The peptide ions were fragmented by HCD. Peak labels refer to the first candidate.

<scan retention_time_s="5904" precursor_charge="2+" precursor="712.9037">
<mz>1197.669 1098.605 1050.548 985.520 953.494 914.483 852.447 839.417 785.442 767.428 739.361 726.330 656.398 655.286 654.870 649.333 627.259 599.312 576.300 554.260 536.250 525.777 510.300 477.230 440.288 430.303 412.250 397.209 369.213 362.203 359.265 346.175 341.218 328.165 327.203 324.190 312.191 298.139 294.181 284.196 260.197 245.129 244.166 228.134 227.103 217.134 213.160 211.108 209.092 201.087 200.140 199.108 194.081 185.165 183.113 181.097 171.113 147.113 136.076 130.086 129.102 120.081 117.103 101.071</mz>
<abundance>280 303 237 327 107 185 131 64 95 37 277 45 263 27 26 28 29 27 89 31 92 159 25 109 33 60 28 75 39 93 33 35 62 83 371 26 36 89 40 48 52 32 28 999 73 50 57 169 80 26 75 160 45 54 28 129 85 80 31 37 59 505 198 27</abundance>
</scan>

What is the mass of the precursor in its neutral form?
Subtract 1.00728 from the m/z and multiply the result by 2: 1423.793 Da.

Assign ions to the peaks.
y(1) 147.113
y(2) 260.197
y(3) 359.265
y(4) 430.303
y(6) 656.398
y(7) 785.442
y(8) 914.483
y(9) 985.520
y(10) 1098.605
y(11) 1197.669
b(2) 228.134
b(3) 327.203
b(4) 440.288
y(1)-H2O 129.102
y(1)-NH3 130.086
y(7)-H2O 767.428
b(2)-NH3 211.108
a(2) 200.140
int AV 171.113
int VL-CO 185.165
int EP-CO 199.108
int AE 201.087
int EP-H2O 209.092
int VL 213.160
int EP 227.103
int VLA 284.196
int PEA 298.139
int QVL 341.218
int PEAV 397.209
imm(Q) 101.071

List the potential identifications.
VQVLAEEPEAVLK [secure, 99%]

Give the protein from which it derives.
Fatty acid synthase (FASN, P49327), residues 1854 to 1866.

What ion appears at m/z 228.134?
Peak at m/z 228.134, assigned b(2): the first 2 residues (VQ), charge 1+.